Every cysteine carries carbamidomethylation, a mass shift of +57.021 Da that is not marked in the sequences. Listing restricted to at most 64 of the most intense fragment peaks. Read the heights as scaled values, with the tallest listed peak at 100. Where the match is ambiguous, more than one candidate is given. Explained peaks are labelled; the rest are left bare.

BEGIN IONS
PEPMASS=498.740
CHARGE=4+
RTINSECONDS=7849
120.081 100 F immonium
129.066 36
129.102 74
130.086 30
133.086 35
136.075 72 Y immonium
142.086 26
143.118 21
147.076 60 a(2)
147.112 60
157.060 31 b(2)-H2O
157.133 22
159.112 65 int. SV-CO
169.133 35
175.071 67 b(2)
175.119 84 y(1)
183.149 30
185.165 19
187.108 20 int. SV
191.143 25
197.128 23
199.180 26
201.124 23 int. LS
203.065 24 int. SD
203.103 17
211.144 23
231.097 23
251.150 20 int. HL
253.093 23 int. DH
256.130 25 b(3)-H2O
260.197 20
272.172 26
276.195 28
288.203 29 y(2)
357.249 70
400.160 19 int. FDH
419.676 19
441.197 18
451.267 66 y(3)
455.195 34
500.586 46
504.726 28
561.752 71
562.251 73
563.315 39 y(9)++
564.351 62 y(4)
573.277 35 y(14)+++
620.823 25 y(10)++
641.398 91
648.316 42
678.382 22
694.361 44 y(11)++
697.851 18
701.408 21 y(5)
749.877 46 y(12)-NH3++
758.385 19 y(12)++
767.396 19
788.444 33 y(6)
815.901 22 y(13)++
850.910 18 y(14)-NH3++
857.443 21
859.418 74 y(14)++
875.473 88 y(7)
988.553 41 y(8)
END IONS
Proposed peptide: SSVSDQFDHLSSHLYLR with an M+1 precursor
Probability: 80%
Other contenders: SSVSDQ(+0.98)FDHLSSHLYLR - 10%
Deamidation and a 13C precursor both add about 1 Da.
Protein match: Spatacsin (SPG11, Q96JI7)
Position in protein: 562-578
Measured neutral mass: 1990.931 Da (M+1 peak)

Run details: The sample is from Homo sapiens. Experimental condition: run type: fraction series; strain: HEK293; material: cells; dose: 250 µg peptide; fraction: 05. Protein digestion was performed with trypsin. Fragmentation was done with HCD.